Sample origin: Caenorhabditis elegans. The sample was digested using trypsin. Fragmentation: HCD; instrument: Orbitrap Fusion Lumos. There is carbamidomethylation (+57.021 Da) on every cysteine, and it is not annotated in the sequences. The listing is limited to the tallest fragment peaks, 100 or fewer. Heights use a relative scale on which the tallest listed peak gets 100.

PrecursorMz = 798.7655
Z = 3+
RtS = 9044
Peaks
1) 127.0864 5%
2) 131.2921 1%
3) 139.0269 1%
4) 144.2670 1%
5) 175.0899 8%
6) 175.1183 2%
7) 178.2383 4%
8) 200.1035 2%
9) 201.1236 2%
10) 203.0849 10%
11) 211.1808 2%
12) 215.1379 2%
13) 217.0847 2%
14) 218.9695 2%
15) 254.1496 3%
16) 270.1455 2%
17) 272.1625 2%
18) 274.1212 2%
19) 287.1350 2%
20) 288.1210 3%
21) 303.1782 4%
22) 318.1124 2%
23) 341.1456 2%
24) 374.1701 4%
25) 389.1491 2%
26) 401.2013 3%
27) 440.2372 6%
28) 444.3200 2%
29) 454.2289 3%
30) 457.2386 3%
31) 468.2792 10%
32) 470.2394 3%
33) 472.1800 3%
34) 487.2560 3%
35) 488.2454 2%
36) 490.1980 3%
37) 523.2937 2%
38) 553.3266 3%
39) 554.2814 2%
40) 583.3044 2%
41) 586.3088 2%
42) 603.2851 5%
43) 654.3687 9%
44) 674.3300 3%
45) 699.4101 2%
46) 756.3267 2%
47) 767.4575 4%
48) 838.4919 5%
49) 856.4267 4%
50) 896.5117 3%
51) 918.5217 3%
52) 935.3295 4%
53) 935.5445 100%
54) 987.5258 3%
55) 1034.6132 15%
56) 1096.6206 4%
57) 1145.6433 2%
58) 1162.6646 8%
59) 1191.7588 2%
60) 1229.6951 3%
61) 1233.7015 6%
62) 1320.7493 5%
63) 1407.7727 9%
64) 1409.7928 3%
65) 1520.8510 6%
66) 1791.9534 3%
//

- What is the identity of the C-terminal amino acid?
  Arginine, written R.

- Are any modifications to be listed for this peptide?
  No, none to report.

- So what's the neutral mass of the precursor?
  Subtract 1.00728 from the m/z and multiply the result by 3: 2393.275 Da.

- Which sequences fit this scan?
  AMADTLASILSSAQVPAITIHGAR - 99%

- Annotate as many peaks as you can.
  935.5445 = y9, 1034.6132 = y10, 468.2792 = y9++, 203.0849 = b2, 1407.7727 = y14, 654.3687 = y6, 1162.6646 = y11, 175.0899 = a2, 440.2372 = y4, 1233.7015 = y12, 1520.8510 = y15, 603.2851 = b6, 1320.7493 = y13, 838.4919 = y8, 856.4267 = b9-H2O, 767.4575 = y7, 374.1701 = internal SSAQ, 303.1782 = y3, 1096.6206 = y22++, 254.1496 = internal LAS-H2O, 401.2013 = internal ADTL, 918.5217 = y9-NH3, 553.3266 = y5, 896.5117 = y18++, 674.3300 = b7, 288.1210 = internal ADT, 987.5258 = b10, 472.1800 = b5-H2O, 490.1980 = b5, 389.1491 = b4, 274.1212 = b3, 287.1350 = internal SAQ, 318.1124 = internal MAD, 1145.6433 = y11-NH3, 201.1236 = internal SI, 175.1183 = y1, 215.1379 = internal TL, 200.1035 = internal AQ, 272.1625 = internal LAS, 217.0847 = internal DT

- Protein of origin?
  ATP-dependent RNA helicase glh-1 (glh-1, P34689), residues 617 to 640; the same sequence is also encoded elsewhere (other genes: 1).

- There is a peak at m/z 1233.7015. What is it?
  The ion at m/z 1233.7015 is y12, corresponding to the last 12 residues (AQVPAITIHGAR), charge 1+.

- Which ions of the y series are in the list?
  y1, y3, y4, y5, y6, y7, y8, y9, y10, y11, y12, y13, y14, y15, y18 and y22.